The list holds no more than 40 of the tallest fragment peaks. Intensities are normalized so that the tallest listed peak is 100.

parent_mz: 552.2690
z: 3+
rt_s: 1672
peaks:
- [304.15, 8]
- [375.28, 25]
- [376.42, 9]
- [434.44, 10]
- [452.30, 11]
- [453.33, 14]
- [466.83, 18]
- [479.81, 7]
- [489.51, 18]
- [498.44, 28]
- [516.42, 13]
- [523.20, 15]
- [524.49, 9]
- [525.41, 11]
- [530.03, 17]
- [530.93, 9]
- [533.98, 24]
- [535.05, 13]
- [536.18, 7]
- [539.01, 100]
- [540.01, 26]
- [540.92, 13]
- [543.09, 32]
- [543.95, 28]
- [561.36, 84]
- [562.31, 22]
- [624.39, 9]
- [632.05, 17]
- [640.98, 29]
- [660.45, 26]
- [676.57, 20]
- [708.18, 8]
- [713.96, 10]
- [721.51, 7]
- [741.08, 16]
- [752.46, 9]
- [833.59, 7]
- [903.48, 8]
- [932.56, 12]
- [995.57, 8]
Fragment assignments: 304.15 -> y2+, 375.28 -> y3+, 376.42 -> y3+ isotope, 434.44 -> b8++, 452.30 -> y7++, 489.51 -> b9-H2O++, 498.44 -> b9++, 516.42 -> y8++, 523.20 -> b5+, 539.01 -> b10-H2O++, 561.36 -> y4+, 562.31 -> y4+ isotope, 624.39 -> b6+, 632.05 -> b11-H2O++, 640.98 -> b11++, 660.45 -> y5+, 676.57 -> b12++, 741.08 -> b13++, 752.46 -> b7+, 903.48 -> y7+, 995.57 -> b9+
Likeliest peptide: HQGTVTQDQVWAER [0.99]
Precursor mass error: -0.5 ppm

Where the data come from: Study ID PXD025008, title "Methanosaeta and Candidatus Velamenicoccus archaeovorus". The sample: run type: fraction series; organism: Methanosaeta and Candidatus Velamenicoccus archaeovorus (enrichment culture); material: cells; medium: methanogenic medium with limonene as carbon source; fraction: gel slice 10. The sample was digested using trypsin. Instrument: LTQ Orbitrap Velos (fragmentation by CID). Fragments were measured at unit resolution, so match them within 0.5 m/z.